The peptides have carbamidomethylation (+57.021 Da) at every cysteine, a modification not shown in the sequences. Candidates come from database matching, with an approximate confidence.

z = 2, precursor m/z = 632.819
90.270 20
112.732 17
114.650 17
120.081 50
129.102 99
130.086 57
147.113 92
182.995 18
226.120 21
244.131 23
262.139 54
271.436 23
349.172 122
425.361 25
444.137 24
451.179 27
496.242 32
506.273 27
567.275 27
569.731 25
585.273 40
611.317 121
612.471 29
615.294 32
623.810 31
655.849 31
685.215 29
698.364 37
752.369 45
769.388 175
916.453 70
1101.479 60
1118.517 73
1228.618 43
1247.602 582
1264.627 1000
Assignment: [+43.0058]-RQQEIAFSDK 0.75
Assigned peaks: y(1) +K (147.113) | y(2) +D (262.139) | y(3) +S (349.172) | y(4) +F (496.242) | y(5) +A (567.275) | b(4) (585.273) | b(5) +I (698.364) | b(6) +A (769.388) | b(7) +F (916.453) | b(9) +SD (1118.517) | y(1)-H2O (129.102) | y(1)-NH3 (130.086) | y(2)-H2O (244.131) | b(6)-NH3 (752.369) | b(9)-NH3 (1101.479) | precursor-H2O++ (623.810) | precursor (1264.627) | immonium F (120.081)

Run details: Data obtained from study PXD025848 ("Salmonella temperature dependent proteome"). The sample under study is from Salmonella enterica subsp. enterica serovar Typhimurium str. 14028S. The sample: strain: 14028s (NCTC 12023); genotype: wild type; material: whole cell lysate; treatment: growth temperature 20 °C; medium: LB medium. Digestion was done with trypsin. Which instrument? Q Exactive.